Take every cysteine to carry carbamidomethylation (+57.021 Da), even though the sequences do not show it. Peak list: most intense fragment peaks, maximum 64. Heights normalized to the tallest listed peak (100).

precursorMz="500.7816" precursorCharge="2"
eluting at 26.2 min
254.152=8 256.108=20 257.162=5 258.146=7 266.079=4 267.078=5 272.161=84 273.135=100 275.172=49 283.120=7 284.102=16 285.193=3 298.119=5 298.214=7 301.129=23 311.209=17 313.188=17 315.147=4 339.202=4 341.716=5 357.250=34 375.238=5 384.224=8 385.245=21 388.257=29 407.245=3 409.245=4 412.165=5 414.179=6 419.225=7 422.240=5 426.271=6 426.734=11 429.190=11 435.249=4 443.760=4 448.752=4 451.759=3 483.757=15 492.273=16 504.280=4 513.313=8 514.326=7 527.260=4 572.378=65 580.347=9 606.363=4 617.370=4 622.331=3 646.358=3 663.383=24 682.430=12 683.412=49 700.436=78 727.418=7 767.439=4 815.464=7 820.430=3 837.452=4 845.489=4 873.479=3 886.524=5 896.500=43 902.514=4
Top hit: NWQALIAGK [firm]
Mods: none
Calculated mass: 999.5502 Da
Precursor error: -1.5 ppm
Backbone bonds with an ion: 5 of 8
Protein match: 3-oxoacyl-[acyl-carrier-protein] synthase 2 (fabF, Q1D343)
Order not fixed by the main ion series: A4-L5, A7-K9
Annotated peaks:
m/z 273.14: a_2
m/z 700.44: y_7
m/z 572.38: y_6
m/z 683.41: y_7-17
m/z 275.17: y_3
m/z 388.26: y_4
m/z 301.13: b_2
m/z 313.19: int QAL
m/z 492.27: p-17(2+)
m/z 284.10: b_2-17
m/z 429.19: b_3
m/z 283.12: b_2-18
m/z 298.21: int ALI
m/z 258.15: y_3-17
m/z 426.27: int QALI
m/z 412.17: b_3-17
m/z 886.52: y_8
m/z 257.16: y_3-18
m/z 435.25: y_8-17(2+)
m/z 443.76: y_8(2+)
m/z 315.15: int WQ

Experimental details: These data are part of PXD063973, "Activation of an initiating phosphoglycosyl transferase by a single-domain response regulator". Sample: Myxococcus xanthus DK 1622. Recorded for this sample: strain: DK1622 background; material: cells. The protease used was trypsin. Recorded with HCD fragmentation (instrument: Orbitrap Exploris 480).